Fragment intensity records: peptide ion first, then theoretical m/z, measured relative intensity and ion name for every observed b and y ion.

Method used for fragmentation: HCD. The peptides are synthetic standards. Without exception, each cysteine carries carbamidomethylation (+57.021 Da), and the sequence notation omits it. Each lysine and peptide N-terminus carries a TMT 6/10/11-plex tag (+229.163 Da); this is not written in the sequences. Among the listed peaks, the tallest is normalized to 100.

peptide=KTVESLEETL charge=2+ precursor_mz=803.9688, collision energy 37
* 502.313 -> 100 = b5(2+)
* 623.376 -> 79 = b7(2+)
* 558.855 -> 44 = b6(2+)
* 687.898 -> 32 = b8(2+)
* 233.150 -> 21 = y2
* 916.587 -> 18 = b4
* 1003.619 -> 17 = b5
* 587.428 -> 16 = b1
* 132.102 -> 12 = y1
* 787.544 -> 7 = b3
* 738.422 -> 6 = b9(2+)
* 1245.745 -> 6 = b7
* 1116.703 -> 5 = b6
* 1374.788 -> 2 = b8

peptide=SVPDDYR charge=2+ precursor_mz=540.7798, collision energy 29
* 338.182 -> 100 = y2
* 743.377 -> 82 = b5
* 628.350 -> 12 = b4
* 416.271 -> 11 = b2
* 453.209 -> 10 = y3
* 175.119 -> 4 = y1
* 317.202 -> 4 = b1
* 665.289 -> 3 = y5
* 906.441 -> 2 = b6
* 764.357 -> 1 = y6

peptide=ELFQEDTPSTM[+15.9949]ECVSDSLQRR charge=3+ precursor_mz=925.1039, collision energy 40
* 991.493 -> 100 = b6
* 330.201 -> 98 = y5(2+)
* 359.213 -> 73 = b1
* 472.297 -> 73 = b2
* 619.365 -> 61 = b3
* 175.119 -> 59 = y1
* 747.424 -> 45 = b4
* 1092.541 -> 43 = b7
* 331.220 -> 32 = y2
* 659.395 -> 30 = y5
* 876.466 -> 29 = b5
* 560.780 -> 17 = y9(2+)
* 1276.626 -> 11 = b9
* 387.714 -> 7 = y6(2+)
* 625.301 -> 5 = y10(2+)
* 1249.595 -> 5 = y10
* 286.685 -> 4 = y4(2+)
* 480.765 -> 4 = y8(2+)
* 431.230 -> 3 = y7(2+)
* 774.422 -> 3 = y6
* 1120.553 -> 3 = y9
* 960.522 -> 2 = y8